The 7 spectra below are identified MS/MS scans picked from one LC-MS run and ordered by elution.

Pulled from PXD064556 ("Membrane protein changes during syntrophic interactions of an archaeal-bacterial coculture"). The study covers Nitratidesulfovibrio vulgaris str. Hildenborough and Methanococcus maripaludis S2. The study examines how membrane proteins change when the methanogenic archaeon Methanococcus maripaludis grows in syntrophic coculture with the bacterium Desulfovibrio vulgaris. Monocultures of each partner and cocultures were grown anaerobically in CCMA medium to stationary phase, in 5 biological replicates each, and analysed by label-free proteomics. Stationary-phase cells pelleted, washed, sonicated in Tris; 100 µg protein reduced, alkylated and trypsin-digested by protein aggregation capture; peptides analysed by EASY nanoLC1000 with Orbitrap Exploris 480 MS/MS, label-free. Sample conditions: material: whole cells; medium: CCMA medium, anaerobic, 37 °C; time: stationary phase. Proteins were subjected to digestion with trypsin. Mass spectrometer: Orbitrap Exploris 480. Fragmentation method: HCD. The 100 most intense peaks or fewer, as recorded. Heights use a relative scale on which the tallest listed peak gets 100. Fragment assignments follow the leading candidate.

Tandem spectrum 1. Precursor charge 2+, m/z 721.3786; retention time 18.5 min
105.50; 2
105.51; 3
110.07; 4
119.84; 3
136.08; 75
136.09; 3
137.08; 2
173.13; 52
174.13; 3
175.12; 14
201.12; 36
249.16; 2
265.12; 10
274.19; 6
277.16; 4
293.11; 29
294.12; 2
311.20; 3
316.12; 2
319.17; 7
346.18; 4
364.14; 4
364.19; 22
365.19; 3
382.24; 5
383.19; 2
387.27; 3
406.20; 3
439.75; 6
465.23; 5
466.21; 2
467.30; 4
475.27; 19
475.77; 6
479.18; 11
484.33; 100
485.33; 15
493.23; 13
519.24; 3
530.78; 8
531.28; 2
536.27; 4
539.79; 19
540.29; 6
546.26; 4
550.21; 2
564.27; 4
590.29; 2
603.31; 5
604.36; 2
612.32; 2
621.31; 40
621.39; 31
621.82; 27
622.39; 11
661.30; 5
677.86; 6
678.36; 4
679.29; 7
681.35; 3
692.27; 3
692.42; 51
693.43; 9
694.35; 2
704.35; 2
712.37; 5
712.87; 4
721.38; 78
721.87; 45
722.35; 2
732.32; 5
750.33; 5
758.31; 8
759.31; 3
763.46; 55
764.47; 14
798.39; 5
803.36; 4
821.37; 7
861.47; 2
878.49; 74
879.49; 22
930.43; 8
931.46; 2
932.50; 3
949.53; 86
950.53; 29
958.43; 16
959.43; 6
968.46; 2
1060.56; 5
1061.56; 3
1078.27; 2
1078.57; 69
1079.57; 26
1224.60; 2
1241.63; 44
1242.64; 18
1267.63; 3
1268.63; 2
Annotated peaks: y1 = 175.12; y2 = 274.19; y3 = 387.27; y4 = 484.33; y5 = 621.39; y6 = 692.42; y7 = 763.46; y7^2+ = 382.24; y8 = 878.49; y8^2+ = 439.75; y9 = 949.53; y10 = 1078.57; y10^2+ = 539.79; y11 = 1241.63; y11^2+ = 621.31; y12^2+ = 677.86; b2 = 201.12; b4 = 493.23; b5 = 564.27; b6 = 679.29; b7 = 750.33; b8 = 821.37; b9 = 958.43; b12 = 1267.63; y4-NH3 = 467.30; y5-NH3 = 604.36; y9-NH3 = 932.50; y10-H2O = 1060.56; y10-H2O^2+ = 530.78; y11-NH3 = 1224.60; y11-H2O^2+ = 612.32; b3-H2O = 346.18; b5-H2O = 546.26; b7-H2O = 732.32; b8-H2O = 803.36; b10-H2O^2+ = 519.24; a2 = 173.13; a4 = 465.23; a5 = 536.27; a9 = 930.43; precursor-H2O^2+ = 712.37; precursor^2+ = 721.38; int(LY-CO) = 249.16; int(YE-CO) = 265.12; int(LY) = 277.16; int(YE) = 293.11; int(EAD) = 316.12; int(LYE) = 406.20; int(YEAD) = 479.18; H immonium = 110.07; Y immonium = 136.08; Y immonium isotope = 137.08; a2 isotope = 174.13; int(YE) isotope = 294.12; y4 isotope = 485.33; y10-H2O^2+ isotope = 531.28; y10^2+ isotope = 540.29; y5 isotope = 622.39; y12^2+ isotope = 678.36; precursor-H2O^2+ isotope = 712.87; precursor^2+ isotope = 721.87; y7 isotope = 764.47; y8 isotope = 879.49; y9 isotope = 950.53; b9 isotope = 959.43; y10-H2O isotope = 1061.56; y10 isotope = 1079.57; y11 isotope = 1242.64; b12 isotope = 1268.63
Best match: SLYEADAAHPIVR
Match probability: 99%
Monoisotopic mass: 1440.7361 Da
Bond coverage: 12 of 12

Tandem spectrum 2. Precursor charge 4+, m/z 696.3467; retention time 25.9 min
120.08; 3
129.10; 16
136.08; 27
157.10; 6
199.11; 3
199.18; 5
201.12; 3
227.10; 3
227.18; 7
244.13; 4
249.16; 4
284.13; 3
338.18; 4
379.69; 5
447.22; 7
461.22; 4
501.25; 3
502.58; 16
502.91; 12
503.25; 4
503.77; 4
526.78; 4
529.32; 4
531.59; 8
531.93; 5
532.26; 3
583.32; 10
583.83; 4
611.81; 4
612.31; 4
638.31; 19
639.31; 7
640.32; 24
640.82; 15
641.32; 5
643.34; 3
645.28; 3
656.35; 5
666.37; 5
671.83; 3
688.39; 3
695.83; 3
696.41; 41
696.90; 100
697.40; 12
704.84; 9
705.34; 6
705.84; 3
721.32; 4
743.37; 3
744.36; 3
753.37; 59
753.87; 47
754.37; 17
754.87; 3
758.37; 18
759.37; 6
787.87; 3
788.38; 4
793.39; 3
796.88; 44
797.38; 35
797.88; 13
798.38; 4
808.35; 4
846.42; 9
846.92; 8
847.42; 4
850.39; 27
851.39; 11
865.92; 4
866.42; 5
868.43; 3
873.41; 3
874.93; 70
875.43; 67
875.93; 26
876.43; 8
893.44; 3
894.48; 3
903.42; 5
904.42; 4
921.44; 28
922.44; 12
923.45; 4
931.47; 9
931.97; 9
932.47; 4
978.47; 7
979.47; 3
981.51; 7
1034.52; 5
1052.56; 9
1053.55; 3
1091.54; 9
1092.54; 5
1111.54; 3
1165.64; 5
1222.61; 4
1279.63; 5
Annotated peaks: y2 = 338.18; y3 = 501.25; y4 = 638.31; y6 = 850.39; y9 = 1222.61; y9^2+ = 611.81; y10 = 1279.63; y10^2+ = 640.32; y11^2+ = 704.84; y12^2+ = 753.37; y12^3+ = 502.58; y13^2+ = 796.88; y13^3+ = 531.59; y14^2+ = 846.42; y15^2+ = 874.93; y16^2+ = 931.47; b2 = 201.12; b6 = 643.34; b7 = 758.37; b7^2+ = 379.69; b8 = 921.44; b8^2+ = 461.22; b9 = 1034.52; b10 = 1091.54; y12-H2O^2+ = 744.36; y13-H2O^2+ = 787.87; y15-H2O^2+ = 865.92; y15-NH3^2+ = 866.42; b8-H2O = 903.42; b14-H2O^2+ = 743.37; a8 = 893.44; int(GV-CO) = 129.10; int(GV) = 157.10; int(PE-CO) = 199.11; int(PE) = 227.10; int(KD) = 244.13; int(PEG) = 284.13; int(PEGPFK) = 656.35; F immonium = 120.08; Y immonium = 136.08; y12^3+ isotope = 502.91; y12^3+ 2nd isotope = 503.25; y13^3+ isotope = 531.93; y13^3+ 2nd isotope = 532.26; y9^2+ isotope = 612.31; y4 isotope = 639.31; y10^2+ isotope = 640.82; y10^2+ 2nd isotope = 641.32; y11^2+ isotope = 705.34; y11^2+ 2nd isotope = 705.84; y12^2+ isotope = 753.87; y12^2+ 2nd isotope = 754.37; y12^2+ 3rd isotope = 754.87; b7 isotope = 759.37; y13-H2O^2+ isotope = 788.38; y13^2+ isotope = 797.38; y13^2+ 2nd isotope = 797.88; y13^2+ 3rd isotope = 798.38; y14^2+ isotope = 846.92; y14^2+ 2nd isotope = 847.42; y6 isotope = 851.39; y15^2+ isotope = 875.43; y15^2+ 2nd isotope = 875.93; y15^2+ 3rd isotope = 876.43; b8 isotope = 922.44; b8 2nd isotope = 923.45; y16^2+ isotope = 931.97; y16^2+ 2nd isotope = 932.47; b10 isotope = 1092.54
Best match: LSKDQADYIGVSPEGPFKPDHYRY
Match probability: 99%
Monoisotopic mass: 2781.3398 Da
Bond coverage: 15 of 23

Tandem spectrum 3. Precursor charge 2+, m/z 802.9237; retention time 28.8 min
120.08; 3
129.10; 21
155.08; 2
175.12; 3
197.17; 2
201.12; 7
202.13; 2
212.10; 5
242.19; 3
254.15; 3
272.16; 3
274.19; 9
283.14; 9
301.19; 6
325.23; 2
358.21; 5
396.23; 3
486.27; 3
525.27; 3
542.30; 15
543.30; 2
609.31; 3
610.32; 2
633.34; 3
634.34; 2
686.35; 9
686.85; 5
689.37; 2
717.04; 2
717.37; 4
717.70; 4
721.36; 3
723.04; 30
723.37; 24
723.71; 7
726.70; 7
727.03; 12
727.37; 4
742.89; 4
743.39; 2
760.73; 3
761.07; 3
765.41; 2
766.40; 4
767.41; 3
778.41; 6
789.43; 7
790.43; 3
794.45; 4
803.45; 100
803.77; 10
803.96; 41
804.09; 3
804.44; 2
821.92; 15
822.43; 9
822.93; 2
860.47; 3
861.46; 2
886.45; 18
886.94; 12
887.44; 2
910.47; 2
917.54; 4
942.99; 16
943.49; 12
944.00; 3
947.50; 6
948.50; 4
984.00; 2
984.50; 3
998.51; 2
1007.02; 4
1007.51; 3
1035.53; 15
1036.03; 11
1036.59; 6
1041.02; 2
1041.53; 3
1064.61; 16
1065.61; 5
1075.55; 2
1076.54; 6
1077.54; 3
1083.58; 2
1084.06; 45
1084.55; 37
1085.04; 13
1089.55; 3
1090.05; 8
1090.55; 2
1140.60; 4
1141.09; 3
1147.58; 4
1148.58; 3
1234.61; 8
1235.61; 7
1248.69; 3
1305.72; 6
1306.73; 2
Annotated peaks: y1 = 175.12; y2 = 274.19; y4 = 486.27; y5 = 633.34; y7 = 789.43; y8 = 860.47; y9 = 947.50; y10 = 1076.54; y11 = 1147.58; y12 = 1234.61; b3 = 272.16; b3-H2O = 254.15; b8-H2O = 727.37; F immonium = 120.08; y5 isotope = 634.34; y7 isotope = 790.43; y9 isotope = 948.50; y10 isotope = 1077.54; y11 isotope = 1148.58; y12 isotope = 1235.61
Best match: IGTVSAESAGVFPDVR
Match probability: 90%
Monoisotopic mass: 1603.8206 Da
Bond coverage: 11 of 15

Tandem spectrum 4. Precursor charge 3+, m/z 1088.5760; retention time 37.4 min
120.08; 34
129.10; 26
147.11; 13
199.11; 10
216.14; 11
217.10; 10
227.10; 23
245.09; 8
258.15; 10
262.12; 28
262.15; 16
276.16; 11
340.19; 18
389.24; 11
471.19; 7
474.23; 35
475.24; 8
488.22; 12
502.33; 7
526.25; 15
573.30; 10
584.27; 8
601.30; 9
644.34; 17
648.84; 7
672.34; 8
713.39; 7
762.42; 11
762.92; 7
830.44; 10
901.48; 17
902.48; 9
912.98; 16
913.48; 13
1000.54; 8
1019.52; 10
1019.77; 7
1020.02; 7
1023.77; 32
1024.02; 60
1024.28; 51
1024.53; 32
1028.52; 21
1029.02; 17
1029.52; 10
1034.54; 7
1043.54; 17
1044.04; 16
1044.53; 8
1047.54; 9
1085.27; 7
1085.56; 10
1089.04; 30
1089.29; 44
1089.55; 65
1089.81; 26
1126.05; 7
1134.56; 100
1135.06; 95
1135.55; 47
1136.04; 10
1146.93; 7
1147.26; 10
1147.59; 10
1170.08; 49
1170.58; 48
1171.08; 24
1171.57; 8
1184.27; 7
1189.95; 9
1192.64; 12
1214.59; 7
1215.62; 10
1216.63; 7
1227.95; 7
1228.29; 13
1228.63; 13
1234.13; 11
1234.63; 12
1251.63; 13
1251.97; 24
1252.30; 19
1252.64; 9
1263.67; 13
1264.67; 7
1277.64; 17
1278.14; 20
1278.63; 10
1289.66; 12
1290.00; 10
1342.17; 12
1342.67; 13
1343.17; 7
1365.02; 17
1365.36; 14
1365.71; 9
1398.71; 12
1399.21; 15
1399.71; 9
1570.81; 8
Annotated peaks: y2 = 262.15; y4 = 474.23; y5 = 573.30; y6 = 644.34; y8 = 830.44; y9 = 901.48; y10 = 1000.54; y12 = 1215.62; y14^2+ = 713.39; y4 isotope = 475.24; y9 isotope = 902.48; y12 isotope = 1216.63
Best match: ASASLVDGIKVDYYGTPTPISQVASVAVPDSR
Match probability: 90%
Monoisotopic mass: 3262.6721 Da
Bond coverage: 9 of 31
Likely also present: FNPELADQGKNPFVLESKAPDGTMQDFLAGENRYALLEK (4+, m/z 1089.05): y1 = 147.11; b2 = 262.12; y2 = 276.16; y3 = 389.24; b4 = 488.22; y4 = 502.33; b5 = 601.30; b6 = 672.34; y10 = 1192.64; y11 = 1263.67

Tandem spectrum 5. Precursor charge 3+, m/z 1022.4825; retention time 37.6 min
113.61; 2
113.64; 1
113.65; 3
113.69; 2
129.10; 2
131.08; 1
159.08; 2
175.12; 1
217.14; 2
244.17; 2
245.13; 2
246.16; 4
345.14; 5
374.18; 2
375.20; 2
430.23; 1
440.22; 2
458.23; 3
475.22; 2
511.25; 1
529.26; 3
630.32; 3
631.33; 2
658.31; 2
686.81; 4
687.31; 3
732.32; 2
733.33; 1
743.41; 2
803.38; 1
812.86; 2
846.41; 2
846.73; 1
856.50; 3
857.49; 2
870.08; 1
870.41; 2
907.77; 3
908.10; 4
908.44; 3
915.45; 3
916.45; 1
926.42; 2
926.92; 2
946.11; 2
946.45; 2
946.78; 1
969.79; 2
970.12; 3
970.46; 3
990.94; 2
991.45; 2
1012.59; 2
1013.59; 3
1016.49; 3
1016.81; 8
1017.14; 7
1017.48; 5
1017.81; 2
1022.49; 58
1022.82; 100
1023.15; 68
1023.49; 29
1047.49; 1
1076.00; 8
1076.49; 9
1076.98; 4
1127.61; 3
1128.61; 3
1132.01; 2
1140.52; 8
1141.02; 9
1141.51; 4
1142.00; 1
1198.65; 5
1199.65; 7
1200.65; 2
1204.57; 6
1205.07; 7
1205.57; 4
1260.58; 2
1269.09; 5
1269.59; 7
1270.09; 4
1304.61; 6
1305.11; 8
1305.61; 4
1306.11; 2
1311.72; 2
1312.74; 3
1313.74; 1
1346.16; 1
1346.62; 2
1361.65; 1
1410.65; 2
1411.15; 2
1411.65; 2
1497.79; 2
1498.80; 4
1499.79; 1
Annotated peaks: y1 = 175.12; y2 = 246.16; y3 = 375.20; y8^2+ = 475.22; y11^2+ = 686.81; y13^2+ = 812.86; y15^2+ = 926.42; y16^2+ = 990.94; y17^2+ = 1047.49; y18^2+ = 1076.00; y19^2+ = 1140.52; y20^2+ = 1204.57; y21^2+ = 1269.09; y22^2+ = 1304.61; y24^3+ = 946.11; y25^3+ = 969.79; b2 = 159.08; b4 = 345.14; b5 = 458.23; b6 = 529.26; b7 = 658.31; b9 = 915.45; b25^2+ = 1410.65; y21-NH3^2+ = 1260.58; b5-H2O = 440.22; b6-H2O = 511.25; a2 = 131.08; a5 = 430.23; precursor-H2O^3+ = 1016.49; precursor-NH3^3+ = 1016.81; y11^2+ isotope = 687.31; y15^2+ isotope = 926.92; y24^3+ isotope = 946.45; y24^3+ 2nd isotope = 946.78; y25^3+ isotope = 970.12; y25^3+ 2nd isotope = 970.46; y16^2+ isotope = 991.45; precursor-NH3^3+ isotope = 1017.14; precursor-NH3^3+ 2nd isotope = 1017.48; precursor-NH3^3+ 3rd isotope = 1017.81; y18^2+ isotope = 1076.49; y19^2+ isotope = 1141.02; y19^2+ 2nd isotope = 1141.51; y20^2+ isotope = 1205.07; y20^2+ 2nd isotope = 1205.57; y21^2+ isotope = 1269.59; y21^2+ 2nd isotope = 1270.09; y22^2+ isotope = 1305.11; y22^2+ 2nd isotope = 1305.61; y22^2+ 3rd isotope = 1306.11; b25^2+ isotope = 1411.15; b25^2+ 2nd isotope = 1411.65
Best match: SAADLAEKEGLENIHDFFEESSRDEAR
Match probability: 99%
Monoisotopic mass: 3064.4010 Da
Bond coverage: 17 of 26
Likely also present: MLETAGEIADGVLINASNPK (2+, m/z 1022.03): y2 = 244.17; b2 = 245.13; b3 = 374.18; y6 = 630.32; b7 = 732.32; y7 = 743.41; y8 = 856.50; b9 = 916.45; y10 = 1012.59; y11 = 1127.61; y12 = 1198.65; y13 = 1311.72; y15 = 1497.79

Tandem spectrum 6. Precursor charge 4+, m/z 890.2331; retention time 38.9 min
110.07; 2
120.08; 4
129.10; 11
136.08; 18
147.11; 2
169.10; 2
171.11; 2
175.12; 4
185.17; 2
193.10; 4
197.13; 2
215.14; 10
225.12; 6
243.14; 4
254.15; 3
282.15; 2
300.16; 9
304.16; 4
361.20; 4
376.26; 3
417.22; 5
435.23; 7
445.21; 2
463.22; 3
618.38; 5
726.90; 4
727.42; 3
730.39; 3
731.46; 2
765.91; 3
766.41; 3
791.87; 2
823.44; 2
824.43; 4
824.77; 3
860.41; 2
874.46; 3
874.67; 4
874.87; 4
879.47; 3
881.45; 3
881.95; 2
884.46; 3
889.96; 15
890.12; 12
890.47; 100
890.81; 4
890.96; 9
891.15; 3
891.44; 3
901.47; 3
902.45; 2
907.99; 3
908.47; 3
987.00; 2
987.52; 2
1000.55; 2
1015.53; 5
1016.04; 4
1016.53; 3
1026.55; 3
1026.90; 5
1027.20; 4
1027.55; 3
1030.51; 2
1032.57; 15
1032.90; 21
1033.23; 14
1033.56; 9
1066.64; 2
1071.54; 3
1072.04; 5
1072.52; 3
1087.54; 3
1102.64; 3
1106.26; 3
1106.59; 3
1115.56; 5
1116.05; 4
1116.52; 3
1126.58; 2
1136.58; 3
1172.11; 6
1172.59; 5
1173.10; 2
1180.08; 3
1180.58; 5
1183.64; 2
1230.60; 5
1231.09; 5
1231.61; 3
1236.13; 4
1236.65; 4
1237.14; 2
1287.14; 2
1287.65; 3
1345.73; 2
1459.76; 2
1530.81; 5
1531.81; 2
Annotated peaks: y1 = 147.11; y3 = 376.26; y5 = 618.38; y6 = 731.46; y9 = 1102.64; y11 = 1345.73; y12 = 1459.76; y12^2+ = 730.39; y13 = 1530.81; y13^2+ = 765.91; y16^2+ = 879.47; y17^2+ = 907.99; y19^2+ = 987.00; y20^2+ = 1015.53; y30^3+ = 1032.57; b2 = 243.14; b3 = 300.16; b4 = 463.22; y1-H2O = 129.10; b2-H2O = 225.12; b3-H2O = 282.15; b4-H2O = 445.21; a2 = 215.14; a4 = 435.23; int(PAFT) = 417.22; F immonium = 120.08; Y immonium = 136.08; y13^2+ isotope = 766.41; y20^2+ isotope = 1016.04; y30^3+ isotope = 1032.90; y30^3+ 2nd isotope = 1033.23; y30^3+ 3rd isotope = 1033.56; y13 isotope = 1531.81
Best match: ELGYPAIVRPAFTLGGTGGGIANNEEELIEITKK
Match probability: 99%
Monoisotopic mass: 3556.8777 Da
Bond coverage: 15 of 33

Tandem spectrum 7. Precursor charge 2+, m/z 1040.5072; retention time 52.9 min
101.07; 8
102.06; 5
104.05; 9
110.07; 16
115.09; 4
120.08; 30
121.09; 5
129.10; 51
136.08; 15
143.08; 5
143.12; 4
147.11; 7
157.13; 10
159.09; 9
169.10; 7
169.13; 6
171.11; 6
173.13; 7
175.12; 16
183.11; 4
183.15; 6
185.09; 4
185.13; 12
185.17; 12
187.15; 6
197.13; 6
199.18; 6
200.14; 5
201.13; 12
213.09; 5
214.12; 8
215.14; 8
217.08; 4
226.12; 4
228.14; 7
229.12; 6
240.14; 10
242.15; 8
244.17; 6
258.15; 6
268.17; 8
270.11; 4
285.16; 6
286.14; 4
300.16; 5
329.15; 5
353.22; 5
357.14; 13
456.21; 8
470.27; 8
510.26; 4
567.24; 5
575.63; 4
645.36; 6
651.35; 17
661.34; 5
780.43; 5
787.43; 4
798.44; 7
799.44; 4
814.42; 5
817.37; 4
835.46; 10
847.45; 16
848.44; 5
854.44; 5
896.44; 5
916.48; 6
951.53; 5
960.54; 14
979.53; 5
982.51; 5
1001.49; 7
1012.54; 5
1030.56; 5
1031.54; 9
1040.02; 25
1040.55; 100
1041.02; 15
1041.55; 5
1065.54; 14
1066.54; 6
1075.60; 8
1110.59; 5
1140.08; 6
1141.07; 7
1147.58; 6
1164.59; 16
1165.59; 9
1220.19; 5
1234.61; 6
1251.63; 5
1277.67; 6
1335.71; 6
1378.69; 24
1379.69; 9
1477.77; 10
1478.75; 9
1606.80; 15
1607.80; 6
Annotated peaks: y5 = 651.35; y7 = 835.46; y9 = 1065.54; y10 = 1164.59; y12 = 1378.69; y13 = 1477.77; y14 = 1606.80; b8 = 817.37; y10-NH3 = 1147.58; b4-H2O = 357.14; b5-H2O = 456.21; int(DAL) = 300.16; E immonium = 102.06; F immonium = 120.08; F immonium isotope = 121.09; y9 isotope = 1066.54; y10 isotope = 1165.59; y12 isotope = 1379.69; y14 isotope = 1607.80
Best match: DGTTVEVDVVDDALSFRIE
Match probability: 90%
Monoisotopic mass: 2079.0008 Da
Bond coverage: 8 of 18